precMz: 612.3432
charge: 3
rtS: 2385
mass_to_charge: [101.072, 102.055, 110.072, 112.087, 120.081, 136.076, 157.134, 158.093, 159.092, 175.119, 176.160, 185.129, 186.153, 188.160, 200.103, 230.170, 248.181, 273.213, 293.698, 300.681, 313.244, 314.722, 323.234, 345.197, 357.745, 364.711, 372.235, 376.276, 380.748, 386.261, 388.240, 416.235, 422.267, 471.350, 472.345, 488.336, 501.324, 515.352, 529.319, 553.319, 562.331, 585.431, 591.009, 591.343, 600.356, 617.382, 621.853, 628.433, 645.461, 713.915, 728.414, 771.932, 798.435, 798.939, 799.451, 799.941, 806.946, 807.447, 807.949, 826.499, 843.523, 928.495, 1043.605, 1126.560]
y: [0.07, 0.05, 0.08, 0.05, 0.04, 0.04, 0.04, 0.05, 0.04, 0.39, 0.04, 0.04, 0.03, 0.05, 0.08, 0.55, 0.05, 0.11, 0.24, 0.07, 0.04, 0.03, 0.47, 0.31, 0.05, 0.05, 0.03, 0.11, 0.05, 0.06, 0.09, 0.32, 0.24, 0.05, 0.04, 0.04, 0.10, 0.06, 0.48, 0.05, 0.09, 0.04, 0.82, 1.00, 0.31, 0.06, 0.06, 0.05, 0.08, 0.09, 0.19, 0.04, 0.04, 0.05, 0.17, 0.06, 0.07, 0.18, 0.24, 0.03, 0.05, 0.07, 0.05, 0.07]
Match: (tmt)-DAIAQAEM(ox)DLK(tmt)R (prob. 99%)
Calculated monoisotopic mass: 1834.0024 Da | Mass error: +2.9 ppm | Cleavages seen: 10 of 11 | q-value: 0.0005 | From protein: Calcium uniporter protein, mitochondrial (Mcu, Q3UMR5)
Fragment ions:
175.119: y1
645.461: y3
323.234: y3++
380.748: y4++
345.197: b1
416.235: b2
529.319: b3
600.356: b4
728.414: b5
799.451: b6
928.495: b7
158.093: y1-NH3
515.352: y2-NH3
628.433: y3-NH3
314.722: y3-NH3++
372.235: y4-NH3++
843.523: y5-CH4SO
1043.605: y7-CH4SO
1126.560: b9-CH4SO
388.240: a2
501.324: a3
591.009: p-CH4SO+++
101.072: imm(Q)
102.055: imm(E)
112.087: imm(R-NH3)
230.170: intact tag
591.343: p-CH4SO+++ M+1

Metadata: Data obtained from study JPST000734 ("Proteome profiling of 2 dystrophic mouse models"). Sample origin: Mus musculus. Experimental condition: strain: C57BL/6 background; material: tibialis anterior muscle; health: mixed: healthy and Duchenne muscular dystrophy models; time: 80 weeks of age; multiplexed genotypes: wild type, mdx, mdx52 (3 mice each); fraction: IEF fraction 48. Digestion protease: trypsin. Precursors were fragmented using HCD; instrument: Q Exactive.